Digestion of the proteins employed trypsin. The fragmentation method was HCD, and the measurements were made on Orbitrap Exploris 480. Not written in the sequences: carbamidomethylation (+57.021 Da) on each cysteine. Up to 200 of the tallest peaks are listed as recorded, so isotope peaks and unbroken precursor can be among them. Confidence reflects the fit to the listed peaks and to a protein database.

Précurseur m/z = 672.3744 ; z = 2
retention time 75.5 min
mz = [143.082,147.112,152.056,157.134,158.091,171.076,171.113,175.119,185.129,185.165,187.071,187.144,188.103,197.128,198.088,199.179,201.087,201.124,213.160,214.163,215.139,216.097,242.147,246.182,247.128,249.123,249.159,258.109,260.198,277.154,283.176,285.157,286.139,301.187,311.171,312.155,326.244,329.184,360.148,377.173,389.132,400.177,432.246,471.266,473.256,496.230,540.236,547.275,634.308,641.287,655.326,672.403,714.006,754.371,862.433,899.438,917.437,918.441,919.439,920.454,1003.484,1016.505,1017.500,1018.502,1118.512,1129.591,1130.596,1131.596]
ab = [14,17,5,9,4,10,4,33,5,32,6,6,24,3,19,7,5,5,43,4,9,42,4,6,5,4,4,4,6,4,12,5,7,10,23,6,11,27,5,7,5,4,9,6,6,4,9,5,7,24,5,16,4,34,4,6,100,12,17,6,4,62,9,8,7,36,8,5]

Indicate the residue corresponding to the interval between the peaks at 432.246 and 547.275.
Gap: 115.029 | Match: asparagine (N) with deamidation | Residue mass: 115.027

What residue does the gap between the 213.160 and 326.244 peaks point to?
Observed difference: 113.084. Matching residue: leucine or isoleucine (L/I). Residue mass: 113.084.

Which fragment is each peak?
147.11	y1
246.18	y2
432.25	y4
547.28	y5
634.31	y6
919.44	y9
213.16	b2
326.24	b3
185.17	a2
214.16	b2 M+1

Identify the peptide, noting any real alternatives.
{"VLLVGEVSN(+0.98)ADVK": "99%"}

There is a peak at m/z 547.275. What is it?
m/z 547.275, ion y5, the last 5 residues (NADVK), charge 1+.

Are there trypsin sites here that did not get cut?
Missed sites: 0.